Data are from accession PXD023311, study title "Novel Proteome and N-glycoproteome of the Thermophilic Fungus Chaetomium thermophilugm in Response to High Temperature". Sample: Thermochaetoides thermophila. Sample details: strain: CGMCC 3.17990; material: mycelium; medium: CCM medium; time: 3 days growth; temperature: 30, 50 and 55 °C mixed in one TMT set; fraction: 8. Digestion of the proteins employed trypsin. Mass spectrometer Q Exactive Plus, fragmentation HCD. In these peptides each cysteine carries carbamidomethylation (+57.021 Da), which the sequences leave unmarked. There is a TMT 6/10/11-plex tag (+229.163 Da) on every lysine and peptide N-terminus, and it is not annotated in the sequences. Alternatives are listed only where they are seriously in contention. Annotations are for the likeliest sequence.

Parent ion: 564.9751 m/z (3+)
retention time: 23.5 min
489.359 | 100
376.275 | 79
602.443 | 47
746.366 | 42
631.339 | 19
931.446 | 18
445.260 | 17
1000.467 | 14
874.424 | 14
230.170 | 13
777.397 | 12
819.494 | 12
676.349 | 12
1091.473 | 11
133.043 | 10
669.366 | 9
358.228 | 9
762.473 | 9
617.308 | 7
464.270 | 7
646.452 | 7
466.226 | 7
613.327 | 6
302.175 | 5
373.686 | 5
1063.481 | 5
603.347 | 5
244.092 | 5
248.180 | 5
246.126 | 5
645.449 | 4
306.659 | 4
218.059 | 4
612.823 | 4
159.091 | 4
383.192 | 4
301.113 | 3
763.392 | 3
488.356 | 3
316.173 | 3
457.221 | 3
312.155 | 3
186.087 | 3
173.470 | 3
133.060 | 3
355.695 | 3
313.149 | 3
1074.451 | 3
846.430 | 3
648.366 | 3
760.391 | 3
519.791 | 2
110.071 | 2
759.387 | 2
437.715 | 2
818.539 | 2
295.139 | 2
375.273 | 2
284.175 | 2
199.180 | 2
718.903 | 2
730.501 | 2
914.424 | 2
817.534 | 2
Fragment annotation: [(376.275, "y1"), (489.359, "y2"), (602.443, "y3"), (762.473, "y4"), (819.494, "y5"), (358.228, "b1"), (445.260, "b2"), (631.339, "b3"), (746.366, "b4"), (874.424, "b5"), (931.446, "b6"), (1091.473, "b7"), (613.327, "b3-H2O"), (914.424, "b6-NH3"), (1074.451, "b7-NH3"), (603.347, "a3"), (846.430, "a5"), (1063.481, "a7"), (186.087, "int. QG"), (218.059, "int. GC"), (244.092, "int. DQ"), (301.113, "int. DQG"), (133.043, "immonium C(cam)"), (159.091, "immonium W"), (230.170, "cleaved tag")]
Peptide matches: {"QSWDQGCLLK": "near certain"}
Modifications: only the fixed ones | Elemental formula: C69[13C]8H123N17[15N]2O21S | Monoisotopic mass: 1691.9071 Da | Precursor mass error: -2.1 ppm | Matched intensity: 72% | Bonds covered: 9 of 9 | Source protein: Uncharacterized protein (CTHT_0054070, G0SBM1) | Neutral mass: 1691.903 Da | Residues whose order the peaks leave open: none